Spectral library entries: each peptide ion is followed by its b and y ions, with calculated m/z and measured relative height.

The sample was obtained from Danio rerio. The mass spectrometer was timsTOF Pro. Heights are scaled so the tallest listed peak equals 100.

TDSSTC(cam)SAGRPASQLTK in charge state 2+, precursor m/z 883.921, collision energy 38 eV
(248.160 58) = y2;
(304.114 13) = b3;
(361.245 73) = y3;
(391.146 28) = b4;
(489.303 55) = y4;
(576.335 100) = y5;
(744.425 69) = y7;
(1023.416 73) = b10;
(1028.585 58) = y10;
(1115.617 30) = y11

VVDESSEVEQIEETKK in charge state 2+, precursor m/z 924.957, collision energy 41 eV
(314.171 58) = b3;
(376.255 34) = y3;
(443.214 100) = b4;
(505.298 63) = y4;
(530.246 30) = b5;
(617.278 32) = b6;
(634.341 48) = y5;
(746.320 14) = b7;
(845.389 45) = b8;
(1102.490 18) = b10;
(1103.594 12) = y9;
(1232.637 44) = y10;
(1319.669 12) = y11

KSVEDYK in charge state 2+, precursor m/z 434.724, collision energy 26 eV
(310.176 40) = y2;
(425.203 47) = y3;
(444.245 14) = b4;
(554.246 71) = y4;
(559.272 13) = b5;
(653.314 48) = y5;
(722.336 13) = b6;
(740.346 100) = y6

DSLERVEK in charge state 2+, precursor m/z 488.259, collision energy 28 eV
(276.155 49) = y2;
(316.150 26) = b3;
(375.224 33) = y3;
(531.325 75) = y4;
(601.294 31) = b5;
(660.367 100) = y5;
(700.362 36) = b6;
(773.452 39) = y6;
(829.405 62) = b7;
(860.484 12) = y7

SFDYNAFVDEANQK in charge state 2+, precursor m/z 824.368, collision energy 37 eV
(235.108 5) = b2;
(275.171 27) = y2;
(350.135 24) = b3;
(389.214 19) = y3;
(460.251 43) = y4;
(513.198 15) = b4;
(589.294 12) = y5;
(627.241 26) = b5;
(698.278 16) = b6;
(704.321 31) = y6;
(803.389 100) = y7;
(845.346 20) = b7;
(944.415 6) = b8;
(950.458 36) = y8;
(1021.495 46) = y9;
(1135.538 38) = y10;
(1298.601 19) = y11;
(1413.628 6) = y12

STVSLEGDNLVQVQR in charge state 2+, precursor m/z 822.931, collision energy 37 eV
(288.155 34) = b3;
(303.178 41) = y2;
(375.187 66) = b4;
(402.246 100) = y3;
(488.271 31) = b5;
(530.305 45) = y4;
(617.314 9) = b6;
(629.373 24) = y5;
(674.336 30) = b7;
(742.457 20) = y6;
(789.362 20) = b8;
(856.500 69) = y7;
(903.405 25) = b9;
(971.527 20) = y8;
(1016.490 38) = b10;
(1028.548 20) = y9;
(1115.558 29) = b11;
(1157.591 7) = y10;
(1270.675 7) = y11;
(1357.707 18) = y12

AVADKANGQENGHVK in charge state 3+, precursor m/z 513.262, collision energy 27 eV
(383.240 23) = y3;
(406.206 23) = y7++;
(440.262 11) = y4;
(485.272 25) = b5;
(492.741 31) = b10++;
(527.257 27) = y10++;
(554.305 30) = y5;
(556.309 20) = b6;
(591.305 53) = y11++;
(648.818 81) = y12++;
(670.352 26) = b7;
(683.347 16) = y6;
(684.337 100) = y13++;
(727.373 14) = b8;
(733.871 24) = y14++;
(811.406 25) = y7;
(855.432 6) = b9;
(868.427 39) = y8;
(982.470 25) = y9;
(984.474 11) = b10;
(1053.507 17) = y10

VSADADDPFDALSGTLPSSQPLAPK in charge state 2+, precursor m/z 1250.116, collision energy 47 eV
(244.166 60) = y2;
(315.203 58) = y3;
(444.209 82) = b5;
(525.340 27) = y5;
(559.236 36) = b6;
(653.398 48) = y6;
(674.263 66) = b7;
(740.430 41) = y7;
(827.462 26) = y8;
(918.384 48) = b9;
(924.515 45) = y9;
(1033.411 100) = b10;
(1037.599 15) = y10;
(1104.448 30) = b11;
(1195.668 12) = y12;
(1217.532 14) = b12;
(1282.700 26) = y13;
(1575.717 32) = b16

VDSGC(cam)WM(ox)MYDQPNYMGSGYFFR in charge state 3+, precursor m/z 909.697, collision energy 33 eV
(469.256 28) = y3;
(519.187 55) = b5;
(632.319 21) = y4;
(669.800 79) = y11++;
(689.341 23) = y5;
(705.266 100) = b6;
(776.373 60) = y6;
(833.394 60) = y7;
(852.302 60) = b7;
(964.435 21) = y8;
(983.342 47) = b8;
(1127.498 49) = y9;
(1338.594 85) = y11;
(1389.491 43) = b11

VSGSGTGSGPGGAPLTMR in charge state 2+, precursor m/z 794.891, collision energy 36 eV
(187.108 65) = b2;
(244.129 27) = b3;
(306.159 21) = y2;
(331.161 48) = b4;
(388.183 88) = b5;
(407.207 17) = y3;
(520.291 67) = y4;
(546.252 52) = b7;
(617.344 44) = y5;
(633.284 73) = b8;
(688.381 71) = y6;
(690.305 21) = b9;
(745.403 52) = y7;
(787.358 81) = b10;
(802.424 79) = y8;
(844.380 17) = b11;
(899.477 100) = y9;
(901.401 56) = b12;
(956.498 38) = y10;
(1100.552 23) = y12

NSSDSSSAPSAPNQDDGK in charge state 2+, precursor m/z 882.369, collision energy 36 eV
(404.141 25) = b4;
(434.188 53) = y4;
(491.173 9) = b5;
(562.247 25) = y5;
(578.205 100) = b6;
(665.237 45) = b7;
(676.290 22) = y6;
(736.274 21) = b8;
(773.342 68) = y7;
(844.380 47) = y8;
(920.359 13) = b10;
(931.412 9) = y9;
(991.396 40) = b11;
(1028.464 73) = y10;
(1099.501 63) = y11;
(1186.533 54) = y12;
(1273.566 29) = y13;
(1330.551 9) = b14;
(1360.598 9) = y14;
(1475.625 10) = y15

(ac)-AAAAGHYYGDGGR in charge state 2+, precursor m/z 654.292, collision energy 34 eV
(185.092 10) = b2;
(256.129 44) = b3;
(289.162 94) = y3;
(327.166 58) = b4;
(384.188 82) = b5;
(404.189 52) = y4;
(461.210 100) = y5;
(521.247 44) = b6;
(624.274 11) = y6;
(684.310 37) = b7;
(787.337 89) = y7;
(847.373 11) = b8;
(904.395 13) = b9;
(924.396 6) = y8;
(981.417 17) = y9;
(1019.422 5) = b10;
(1052.454 15) = y10;
(1123.492 5) = y11

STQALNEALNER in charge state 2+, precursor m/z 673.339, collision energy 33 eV
(317.146 49) = b3;
(388.183 100) = b4;
(418.204 96) = y3;
(501.267 62) = b5;
(531.289 72) = y4;
(602.326 42) = y5;
(615.310 28) = b6;
(731.368 59) = y6;
(744.352 59) = b7;
(845.411 81) = y7;
(928.473 12) = b9;
(958.495 57) = y8;
(1029.532 51) = y9;
(1157.591 32) = y10

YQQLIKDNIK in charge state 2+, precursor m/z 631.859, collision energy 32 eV
(260.197 15) = y2;
(292.129 44) = b2;
(374.240 28) = y3;
(420.188 62) = b3;
(489.267 45) = y4;
(533.272 24) = b4;
(617.362 100) = y5;
(646.356 10) = b5;
(730.446 45) = y6;
(774.451 15) = b6;
(843.530 55) = y7;
(889.478 4) = b7;
(971.588 14) = y8;
(1003.521 14) = b8;
(1116.605 6) = b9